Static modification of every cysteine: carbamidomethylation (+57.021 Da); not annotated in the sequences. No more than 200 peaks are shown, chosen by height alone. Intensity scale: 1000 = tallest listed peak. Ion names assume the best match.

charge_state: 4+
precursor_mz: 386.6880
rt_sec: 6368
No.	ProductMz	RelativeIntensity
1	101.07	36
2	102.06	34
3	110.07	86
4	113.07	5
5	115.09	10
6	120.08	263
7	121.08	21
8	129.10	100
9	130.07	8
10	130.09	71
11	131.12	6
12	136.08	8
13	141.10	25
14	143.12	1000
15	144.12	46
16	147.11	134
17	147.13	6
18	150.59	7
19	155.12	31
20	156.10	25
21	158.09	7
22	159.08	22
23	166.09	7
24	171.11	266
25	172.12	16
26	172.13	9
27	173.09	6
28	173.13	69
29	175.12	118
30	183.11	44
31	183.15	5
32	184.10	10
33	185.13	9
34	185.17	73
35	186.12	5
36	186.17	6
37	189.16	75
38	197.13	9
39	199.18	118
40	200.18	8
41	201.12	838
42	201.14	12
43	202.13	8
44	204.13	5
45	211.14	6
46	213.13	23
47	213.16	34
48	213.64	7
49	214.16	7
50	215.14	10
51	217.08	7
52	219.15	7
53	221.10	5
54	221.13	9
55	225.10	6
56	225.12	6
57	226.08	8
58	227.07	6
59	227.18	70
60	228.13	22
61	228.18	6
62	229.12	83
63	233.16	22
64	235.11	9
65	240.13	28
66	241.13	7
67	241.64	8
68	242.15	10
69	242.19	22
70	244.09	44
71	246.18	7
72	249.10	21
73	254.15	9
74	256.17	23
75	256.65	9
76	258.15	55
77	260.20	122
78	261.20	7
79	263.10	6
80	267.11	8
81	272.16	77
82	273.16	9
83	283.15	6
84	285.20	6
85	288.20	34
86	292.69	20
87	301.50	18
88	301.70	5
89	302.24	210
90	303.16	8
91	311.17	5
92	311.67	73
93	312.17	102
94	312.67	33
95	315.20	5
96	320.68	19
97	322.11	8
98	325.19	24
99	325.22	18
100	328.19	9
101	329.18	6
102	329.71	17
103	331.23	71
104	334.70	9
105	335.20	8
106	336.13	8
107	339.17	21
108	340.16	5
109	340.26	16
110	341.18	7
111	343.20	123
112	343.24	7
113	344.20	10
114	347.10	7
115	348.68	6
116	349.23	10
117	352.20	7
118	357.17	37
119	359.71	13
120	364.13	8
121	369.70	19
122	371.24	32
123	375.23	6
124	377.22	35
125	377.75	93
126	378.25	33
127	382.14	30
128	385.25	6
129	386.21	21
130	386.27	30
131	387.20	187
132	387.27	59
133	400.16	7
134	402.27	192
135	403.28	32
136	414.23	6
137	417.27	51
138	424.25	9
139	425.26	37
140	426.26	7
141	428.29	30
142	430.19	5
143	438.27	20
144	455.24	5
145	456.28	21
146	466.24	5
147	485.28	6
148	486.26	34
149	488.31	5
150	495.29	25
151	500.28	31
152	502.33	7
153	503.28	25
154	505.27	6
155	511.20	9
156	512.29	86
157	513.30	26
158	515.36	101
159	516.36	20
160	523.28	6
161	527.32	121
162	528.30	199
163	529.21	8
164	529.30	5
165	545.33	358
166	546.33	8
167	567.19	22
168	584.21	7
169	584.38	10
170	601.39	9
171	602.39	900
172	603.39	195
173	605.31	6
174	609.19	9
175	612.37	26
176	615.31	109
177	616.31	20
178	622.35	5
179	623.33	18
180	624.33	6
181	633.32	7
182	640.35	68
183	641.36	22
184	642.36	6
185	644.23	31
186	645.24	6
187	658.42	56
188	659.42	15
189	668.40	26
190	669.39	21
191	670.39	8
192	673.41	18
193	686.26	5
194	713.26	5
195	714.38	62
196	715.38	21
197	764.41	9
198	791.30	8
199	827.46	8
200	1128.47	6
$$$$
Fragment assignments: 175.12 -> y1 | 288.20 -> y2 | 425.26 -> y3 | 213.13 -> y3^2+ | 512.29 -> y4 | 256.65 -> y4^2+ | 640.35 -> y5 | 320.68 -> y5^2+ | 377.22 -> y6^2+ | 382.14 -> b3 | 529.21 -> b4 | 644.23 -> b5 | 791.30 -> b6 | 158.09 -> y1-NH3 | 622.35 -> y5-H2O | 623.33 -> y5-NH3 | 311.67 -> y5-H2O^2+ | 312.17 -> y5-NH3^2+ | 227.07 -> b2-H2O | 364.13 -> b3-H2O | 511.20 -> b4-H2O | 217.08 -> a2 | 101.07 -> imm Q | 102.06 -> imm E | 110.07 -> imm H | 120.08 -> imm F | 121.08 -> imm F isotope | 213.64 -> y3^2+ isotope | 312.67 -> y5-NH3^2+ isotope | 426.26 -> y3 isotope | 513.30 -> y4 isotope | 624.33 -> y5-NH3 isotope | 641.36 -> y5 isotope | 642.36 -> y5 2nd isotope | 645.24 -> b5 isotope
Putative IDs: {"DEHFDFIQSHIR": "85%"}
Formula: C69H98N20O21
Calculated monoisotopic mass: 1542.7215 Da
Precursor mass error: +0.9 ppm
Intensity explained: 14%
Backbone bonds with an ion: 9 of 11
Precursor neutral mass: 1542.723 Da

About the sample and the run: Sample conditions: organism: Gallus gallus; fraction: high-pH fraction 7. Cleaved with trypsin. Spectra from Q Exactive, fragmentation method HCD.